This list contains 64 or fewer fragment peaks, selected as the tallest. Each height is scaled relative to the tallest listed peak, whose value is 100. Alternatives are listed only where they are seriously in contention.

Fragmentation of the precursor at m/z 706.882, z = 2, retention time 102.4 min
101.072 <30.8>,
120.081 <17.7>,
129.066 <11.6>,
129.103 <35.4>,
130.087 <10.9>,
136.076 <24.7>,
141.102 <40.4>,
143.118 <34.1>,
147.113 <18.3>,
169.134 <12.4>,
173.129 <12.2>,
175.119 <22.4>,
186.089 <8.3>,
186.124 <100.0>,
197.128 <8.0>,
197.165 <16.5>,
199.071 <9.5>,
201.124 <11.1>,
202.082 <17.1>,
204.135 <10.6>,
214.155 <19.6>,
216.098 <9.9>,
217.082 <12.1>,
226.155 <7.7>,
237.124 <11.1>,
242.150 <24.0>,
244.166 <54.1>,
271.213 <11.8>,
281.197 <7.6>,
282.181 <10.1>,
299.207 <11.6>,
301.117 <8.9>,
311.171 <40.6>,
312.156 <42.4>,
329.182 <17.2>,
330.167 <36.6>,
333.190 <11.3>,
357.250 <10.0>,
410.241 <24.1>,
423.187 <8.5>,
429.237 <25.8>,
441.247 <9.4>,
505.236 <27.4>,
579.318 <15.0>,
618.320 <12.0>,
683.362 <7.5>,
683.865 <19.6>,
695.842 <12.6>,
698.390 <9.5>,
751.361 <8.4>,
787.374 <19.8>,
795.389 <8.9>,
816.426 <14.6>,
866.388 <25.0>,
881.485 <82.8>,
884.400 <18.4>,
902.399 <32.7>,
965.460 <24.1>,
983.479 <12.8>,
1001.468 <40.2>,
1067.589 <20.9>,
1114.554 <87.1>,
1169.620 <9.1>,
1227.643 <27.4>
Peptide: K(+57.02)IIVDTYGGYAR, probability 0.75 or (+57.02)-KIIVDTYGGYAR, probability 0.15
Localization is not certain.
Neutral mass: 1411.749 Da
Ions assigned (best match):
y1 +R	175.119
y7	787.374
y8 +D	902.399
y9 +V	1001.468
y10 +I	1114.554
y11 +I	1227.643
b2 +K(+57.02)I	299.207
b2-H2O	281.197
b2-NH3	282.181
a2	271.213
IVDT internal	429.237
imm. Y	136.076

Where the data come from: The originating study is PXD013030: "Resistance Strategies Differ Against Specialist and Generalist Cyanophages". The sample: organism: Synechococcus; treatment: cyanophage infection. The proteins underwent trypsin digestion. MS/MS on Q Exactive, fragmentation by HCD.